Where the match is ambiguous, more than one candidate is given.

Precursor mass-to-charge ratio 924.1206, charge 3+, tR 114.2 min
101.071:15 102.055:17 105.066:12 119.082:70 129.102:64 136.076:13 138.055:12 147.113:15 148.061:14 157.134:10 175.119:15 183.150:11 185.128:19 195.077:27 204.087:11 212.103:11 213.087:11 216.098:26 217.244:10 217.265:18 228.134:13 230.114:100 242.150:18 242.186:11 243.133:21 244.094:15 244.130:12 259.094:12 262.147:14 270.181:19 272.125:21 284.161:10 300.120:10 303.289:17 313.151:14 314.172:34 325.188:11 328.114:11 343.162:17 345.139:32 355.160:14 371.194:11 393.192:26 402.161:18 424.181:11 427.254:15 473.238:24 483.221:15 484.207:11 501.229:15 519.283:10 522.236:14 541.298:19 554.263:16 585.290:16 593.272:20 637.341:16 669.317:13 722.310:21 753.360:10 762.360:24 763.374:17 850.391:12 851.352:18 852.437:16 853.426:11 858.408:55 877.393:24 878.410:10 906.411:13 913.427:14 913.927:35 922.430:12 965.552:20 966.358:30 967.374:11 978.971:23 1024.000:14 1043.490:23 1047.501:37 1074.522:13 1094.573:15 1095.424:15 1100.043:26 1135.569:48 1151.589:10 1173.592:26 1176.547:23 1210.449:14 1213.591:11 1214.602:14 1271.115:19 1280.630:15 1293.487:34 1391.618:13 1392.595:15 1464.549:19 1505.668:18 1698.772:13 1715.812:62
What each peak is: y1 +K = 147.113, y4 +EKD = 519.283, y6 +NE = 762.360, y7 +D = 877.393, y9 +GI = 1047.501, y10 +E = 1176.547, y12 +SQ = 1391.618, y13 +N = 1505.668, y15 +PL = 1715.812, y15++ = 858.408, y16++ +Q = 922.430, y17++ +I = 978.971, y18++ +E = 1043.490, y19++ +L = 1100.043, y20++ +A = 1135.569, y22++ +GV = 1213.591, y23++ +D = 1271.115, b2 +TQ = 230.114, b3 +D = 345.139, b4 +G = 402.161, b5 +V = 501.229, y1-H2O = 129.102, y2-H2O = 244.130, y15-NH3 = 1698.772, y16-H2O++ = 913.427, y16-NH3++ = 913.927, b2-H2O = 212.103, b2-NH3 = 213.087, b3-NH3 = 328.114, b5-H2O = 483.221, b5-NH3 = 484.207, b6-H2O = 554.263, a5 = 473.238, GVA internal = 228.134, DGV internal = 272.125, ALE internal = 314.172, PLN internal = 325.188, IDN internal = 343.162, EIQ internal = 371.194, ALEI internal = 427.254, PLNSQE internal = 669.317, imm(Q) = 101.071, imm(E) = 102.055
Best hit: TQDGVALEIQPLNSQEGIDNEEKDK, secure, 99%
Mods: none
Mass error: +3.4 ppm
From protein: Plasma membrane calcium-transporting ATPase 4 (ATP2B4, P23634)
Neutral mass: 2769.340 Da
Order taken from the database: T1-Q2, P11-L12, S14-Q15, G17-I18, N20-E21, E22-D24

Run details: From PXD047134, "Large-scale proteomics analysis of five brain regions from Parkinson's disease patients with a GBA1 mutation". Species sampled: Homo sapiens. Sample details: material: brain tissue; clinical group: idiopathic Parkinson's disease. The digesting enzyme was trypsin. Fragmentation was carried out by HCD, with Q Exactive HF as the instrument.